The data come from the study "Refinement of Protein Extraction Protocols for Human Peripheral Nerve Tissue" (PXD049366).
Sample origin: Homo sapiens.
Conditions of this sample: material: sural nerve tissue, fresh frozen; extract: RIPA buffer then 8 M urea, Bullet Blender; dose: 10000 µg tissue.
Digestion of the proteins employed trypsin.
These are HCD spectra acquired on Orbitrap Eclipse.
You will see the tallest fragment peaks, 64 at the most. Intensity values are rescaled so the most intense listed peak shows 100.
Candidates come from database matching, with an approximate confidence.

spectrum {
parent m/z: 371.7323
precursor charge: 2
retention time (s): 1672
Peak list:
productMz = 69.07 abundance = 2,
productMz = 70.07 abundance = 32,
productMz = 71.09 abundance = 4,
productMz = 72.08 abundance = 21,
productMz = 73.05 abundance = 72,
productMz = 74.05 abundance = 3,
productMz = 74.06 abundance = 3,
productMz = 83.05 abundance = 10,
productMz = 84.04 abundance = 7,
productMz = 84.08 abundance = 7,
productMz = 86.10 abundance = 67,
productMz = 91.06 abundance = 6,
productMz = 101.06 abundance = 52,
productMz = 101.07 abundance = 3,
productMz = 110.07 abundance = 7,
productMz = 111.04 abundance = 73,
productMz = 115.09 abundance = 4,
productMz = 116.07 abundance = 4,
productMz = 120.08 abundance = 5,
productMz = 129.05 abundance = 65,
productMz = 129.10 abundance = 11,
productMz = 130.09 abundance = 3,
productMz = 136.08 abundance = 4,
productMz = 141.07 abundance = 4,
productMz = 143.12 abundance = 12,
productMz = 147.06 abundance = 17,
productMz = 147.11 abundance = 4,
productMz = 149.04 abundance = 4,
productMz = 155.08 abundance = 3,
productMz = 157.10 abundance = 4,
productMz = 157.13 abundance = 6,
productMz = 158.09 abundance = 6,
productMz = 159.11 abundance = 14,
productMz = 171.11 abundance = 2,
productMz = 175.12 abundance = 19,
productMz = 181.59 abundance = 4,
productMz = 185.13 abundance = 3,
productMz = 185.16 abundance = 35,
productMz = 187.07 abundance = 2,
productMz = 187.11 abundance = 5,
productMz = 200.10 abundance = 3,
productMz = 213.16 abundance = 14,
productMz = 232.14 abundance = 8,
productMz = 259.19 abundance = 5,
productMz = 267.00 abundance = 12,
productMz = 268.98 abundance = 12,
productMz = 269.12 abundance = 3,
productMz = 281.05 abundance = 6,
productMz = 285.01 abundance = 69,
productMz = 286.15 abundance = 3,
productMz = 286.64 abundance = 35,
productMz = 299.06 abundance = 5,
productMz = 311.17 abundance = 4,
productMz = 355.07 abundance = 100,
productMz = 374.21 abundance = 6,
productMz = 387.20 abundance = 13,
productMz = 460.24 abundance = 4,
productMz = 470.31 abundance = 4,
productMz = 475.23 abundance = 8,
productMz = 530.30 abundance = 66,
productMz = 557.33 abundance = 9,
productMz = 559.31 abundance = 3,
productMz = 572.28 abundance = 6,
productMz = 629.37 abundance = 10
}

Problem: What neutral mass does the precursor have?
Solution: 741.450 Da; that is (m/z − 1.00728) times 2.

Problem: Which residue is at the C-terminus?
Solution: Arginine, symbol R.

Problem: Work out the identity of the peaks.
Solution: Imm-V at 72.08, Imm-Q-17 at 84.04, Imm-L/I at 86.10, Imm-Q at 101.07, y1-17 at 158.09, y1 at 175.12, a2 at 185.16, b2 at 213.16, y2-17 at 286.15, y3 at 374.21, y5 at 530.30, y6 at 629.37

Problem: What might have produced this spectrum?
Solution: IVGVAQR
Conf.: 90%

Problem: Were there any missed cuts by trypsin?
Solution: Missed cleavages: none.

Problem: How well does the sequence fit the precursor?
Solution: The m/z should be 371.7321 in theory, so the error is +0.4 ppm.

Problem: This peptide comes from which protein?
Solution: Collagen alpha-3(VI) chain (COL6A3, P12111), residues 419 to 425.

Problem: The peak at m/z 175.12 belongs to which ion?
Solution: It is y1 at m/z 175.12: the last residue (R), charge 1+.